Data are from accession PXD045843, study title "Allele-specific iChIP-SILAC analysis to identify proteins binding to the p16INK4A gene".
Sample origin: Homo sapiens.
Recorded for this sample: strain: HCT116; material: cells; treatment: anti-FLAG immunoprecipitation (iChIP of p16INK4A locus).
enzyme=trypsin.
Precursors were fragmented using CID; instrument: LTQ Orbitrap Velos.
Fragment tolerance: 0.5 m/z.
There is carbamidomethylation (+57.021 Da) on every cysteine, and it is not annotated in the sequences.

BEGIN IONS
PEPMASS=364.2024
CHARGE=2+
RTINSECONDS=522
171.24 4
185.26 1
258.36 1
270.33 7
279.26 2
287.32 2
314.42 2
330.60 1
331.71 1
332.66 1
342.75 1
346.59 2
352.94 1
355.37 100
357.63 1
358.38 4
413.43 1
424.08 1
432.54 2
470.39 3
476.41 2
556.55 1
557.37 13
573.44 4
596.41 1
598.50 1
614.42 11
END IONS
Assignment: IGSGVER(+10)
Match probability: 0.99
Monoisotopic mass: 726.3900 Da
Cleavages seen: 3 of 6
Protein's organism: Homo sapiens
Observed mass: 726.390 Da
Order not fixed by the main ion series: G4-R7
Fragment ions:
- precursor-H2O^2, 355.37
- y_5, 557.37
- y_6, 614.42
- y_5-H2O^2, 270.33
- b_2, 171.24
- y_4, 470.39
- a_4, 287.32